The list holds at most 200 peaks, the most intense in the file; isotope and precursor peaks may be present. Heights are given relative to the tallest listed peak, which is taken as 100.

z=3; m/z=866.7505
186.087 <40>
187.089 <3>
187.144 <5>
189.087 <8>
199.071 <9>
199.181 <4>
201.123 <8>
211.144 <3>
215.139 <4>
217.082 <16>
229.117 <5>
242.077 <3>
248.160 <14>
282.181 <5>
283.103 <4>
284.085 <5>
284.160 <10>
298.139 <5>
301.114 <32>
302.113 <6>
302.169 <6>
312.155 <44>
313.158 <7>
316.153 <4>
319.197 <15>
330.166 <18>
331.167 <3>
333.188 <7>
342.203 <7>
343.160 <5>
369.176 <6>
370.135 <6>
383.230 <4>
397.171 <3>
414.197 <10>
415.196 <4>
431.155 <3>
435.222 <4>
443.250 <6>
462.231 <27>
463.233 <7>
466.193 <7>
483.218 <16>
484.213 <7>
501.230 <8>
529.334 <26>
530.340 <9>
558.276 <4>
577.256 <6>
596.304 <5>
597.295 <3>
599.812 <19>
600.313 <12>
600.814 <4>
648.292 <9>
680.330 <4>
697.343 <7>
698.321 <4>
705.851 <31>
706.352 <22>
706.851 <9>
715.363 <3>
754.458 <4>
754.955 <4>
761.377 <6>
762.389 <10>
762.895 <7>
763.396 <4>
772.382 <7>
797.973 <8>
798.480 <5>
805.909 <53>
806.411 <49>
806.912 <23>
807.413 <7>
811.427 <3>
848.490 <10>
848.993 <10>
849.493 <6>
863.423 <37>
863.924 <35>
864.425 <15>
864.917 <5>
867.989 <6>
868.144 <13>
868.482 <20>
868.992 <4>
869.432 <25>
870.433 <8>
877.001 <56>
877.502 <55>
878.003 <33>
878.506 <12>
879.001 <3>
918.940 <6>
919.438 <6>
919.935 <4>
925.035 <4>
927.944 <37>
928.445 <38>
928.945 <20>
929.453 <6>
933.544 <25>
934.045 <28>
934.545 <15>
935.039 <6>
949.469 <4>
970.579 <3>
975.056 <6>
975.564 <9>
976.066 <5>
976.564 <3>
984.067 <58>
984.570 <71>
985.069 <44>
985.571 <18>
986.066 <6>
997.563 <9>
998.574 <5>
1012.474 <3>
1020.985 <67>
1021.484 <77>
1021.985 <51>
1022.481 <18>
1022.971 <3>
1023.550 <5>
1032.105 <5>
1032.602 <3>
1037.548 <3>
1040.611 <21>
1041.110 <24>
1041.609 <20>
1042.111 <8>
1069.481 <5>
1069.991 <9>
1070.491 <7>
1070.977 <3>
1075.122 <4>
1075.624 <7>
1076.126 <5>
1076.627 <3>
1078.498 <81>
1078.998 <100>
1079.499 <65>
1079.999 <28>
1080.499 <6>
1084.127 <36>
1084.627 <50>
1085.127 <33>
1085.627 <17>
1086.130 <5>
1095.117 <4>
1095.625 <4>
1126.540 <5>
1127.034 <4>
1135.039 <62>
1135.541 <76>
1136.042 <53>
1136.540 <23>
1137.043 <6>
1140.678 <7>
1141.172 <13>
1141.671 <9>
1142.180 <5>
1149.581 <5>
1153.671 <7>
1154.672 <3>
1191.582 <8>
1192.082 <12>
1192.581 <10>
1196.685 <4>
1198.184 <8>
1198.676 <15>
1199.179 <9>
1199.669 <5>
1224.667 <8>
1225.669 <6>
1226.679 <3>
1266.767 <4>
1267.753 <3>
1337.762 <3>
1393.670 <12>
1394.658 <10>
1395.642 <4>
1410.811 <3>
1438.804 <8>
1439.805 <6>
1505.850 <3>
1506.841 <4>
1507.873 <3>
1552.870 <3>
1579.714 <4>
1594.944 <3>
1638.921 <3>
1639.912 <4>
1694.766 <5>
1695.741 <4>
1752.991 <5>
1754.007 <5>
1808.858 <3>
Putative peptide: DTILDWEDSLPDRD(-18.01)LALADEASR - 80%; else something unlisted - 20%
Annotation: TI-CO internal 187.144, a2 189.087, b2-H2O 199.071, SL internal 201.123, LP internal 211.144, TI internal 215.139, b2 217.082, LD internal 229.117, DW internal 302.113, a3 302.169, b3-H2O 312.155, b3-H2O M+1 313.158, b3 330.166, b3 M+1 331.167, y3 333.188, ILD internal 342.203, LDW internal 415.196, DWE internal 431.155, b4 443.250, y4 462.231, y4 M+1 463.233, b5 558.276, y5 577.256, y11(2+) 599.812, y11(2+) M+1 600.313, y11(2+) M+2 600.814, y6 648.292, y13-NH3(2+) 697.343, y13(2+) 705.851, y13(2+) M+1 706.352, y13(2+) M+2 706.851, y7 761.377, y14(2+) 762.389, y14(2+) M+1 762.895, y14(2+) M+2 763.396, y15(2+) 805.909, y15(2+) M+1 806.411, y15(2+) M+2 806.912, y15(2+) M+3 807.413, y16(2+) 863.423, y16(2+) M+1 863.924, y16(2+) M+2 864.425, y17-H2O(2+) 918.940, y17-H2O(2+) M+1 919.438, y17-H2O(2+) M+2 919.935, y17(2+) 927.944, y17(2+) M+1 928.445, y17(2+) M+2 928.945, y17(2+) M+3 929.453, y18-NH3(2+) 1012.474, y18(2+) 1020.985, y18(2+) M+1 1021.484, y18(2+) M+2 1021.985, y18(2+) M+3 1022.481, y19-NH3(2+) 1069.991, y19-NH3(2+) M+1 1070.491, y19(2+) 1078.498, y19(2+) M+1 1078.998, y19(2+) M+2 1079.499, y19(2+) M+3 1079.999, y20(2+) 1135.039, y20(2+) M+1 1135.541, y20(2+) M+2 1136.042, y20(2+) M+3 1136.540, y21(2+) 1191.582, y21(2+) M+1 1192.082, y21(2+) M+2 1192.581, y13-NH3 1393.670

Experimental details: The sample material stems from Homo sapiens. Sample details: strain: HEK293T; material: cells; treatment: paclitaxel (mitotic arrest); time: mitosis; medium: DMEM with 10% fetal bovine serum; extract: anti-FLAG immunoprecipitation, in-gel digest. For digestion, trypsin was used. Acquisition: HCD on Q Exactive HF.